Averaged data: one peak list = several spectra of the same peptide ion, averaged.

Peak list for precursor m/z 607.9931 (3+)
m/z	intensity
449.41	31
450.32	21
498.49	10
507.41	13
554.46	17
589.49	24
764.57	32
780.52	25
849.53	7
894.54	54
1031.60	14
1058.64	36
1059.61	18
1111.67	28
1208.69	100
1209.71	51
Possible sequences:
  LSLYHPAEFHVVNPAK - 0.60
Interpreted peaks:
m/z 449.41: y12^3 or a4
m/z 589.49: b10-18^2
m/z 764.57: y7
m/z 1058.64: b9
m/z 1059.61: b9 M+1
m/z 1111.67: y10
m/z 1208.69: y11
m/z 1209.71: y11 M+1

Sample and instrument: The material is from Zea mays. Precursor fragmentation: HCD. Fragments were measured at unit resolution, so match them within 0.5 m/z.